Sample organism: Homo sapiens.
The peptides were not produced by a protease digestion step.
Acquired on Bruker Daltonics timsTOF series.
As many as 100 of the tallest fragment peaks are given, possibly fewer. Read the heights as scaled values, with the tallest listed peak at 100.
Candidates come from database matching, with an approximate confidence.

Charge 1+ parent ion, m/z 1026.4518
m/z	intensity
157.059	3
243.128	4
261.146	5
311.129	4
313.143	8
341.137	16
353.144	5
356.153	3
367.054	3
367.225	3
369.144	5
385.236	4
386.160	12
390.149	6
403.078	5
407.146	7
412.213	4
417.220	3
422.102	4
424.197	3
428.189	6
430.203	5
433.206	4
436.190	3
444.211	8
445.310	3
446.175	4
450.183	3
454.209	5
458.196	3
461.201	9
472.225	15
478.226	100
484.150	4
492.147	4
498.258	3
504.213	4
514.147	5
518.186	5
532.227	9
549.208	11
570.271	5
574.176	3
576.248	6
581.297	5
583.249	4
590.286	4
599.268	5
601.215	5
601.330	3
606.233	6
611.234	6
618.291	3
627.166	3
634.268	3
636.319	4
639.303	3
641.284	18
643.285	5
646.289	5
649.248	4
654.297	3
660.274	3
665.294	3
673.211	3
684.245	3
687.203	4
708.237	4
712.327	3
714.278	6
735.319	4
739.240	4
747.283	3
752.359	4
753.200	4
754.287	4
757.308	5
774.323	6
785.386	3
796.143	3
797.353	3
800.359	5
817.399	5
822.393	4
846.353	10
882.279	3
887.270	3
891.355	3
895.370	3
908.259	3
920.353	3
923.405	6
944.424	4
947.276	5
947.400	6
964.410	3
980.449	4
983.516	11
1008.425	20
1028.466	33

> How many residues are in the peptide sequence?
A total of 9 residues.

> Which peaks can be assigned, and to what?
mz,ion
478.226,y(4)
1008.425,precursor-H2O
641.284,y(5)
386.160,b(4)
549.208,b(5)
461.201,y(4)-NH3
313.143,internal-PQS
774.323,b(7)
369.144,b(4)-NH3
757.308,b(7)-NH3
646.289,b(6)
895.370,y(8)-NH3
712.327,y(6)

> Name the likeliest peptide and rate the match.
NEAAYPQSF
How sure: confident, 99%
Could also be: none

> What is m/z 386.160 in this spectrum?
Peak m/z 386.160 -> b(4): the first 4 residues (NEAA), charge 1+.

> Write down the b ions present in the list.
b4, b5, b6 and b7.

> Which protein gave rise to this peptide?
Gem-associated protein 8 (GEMIN8, Q9NWZ8), residues 68 to 76.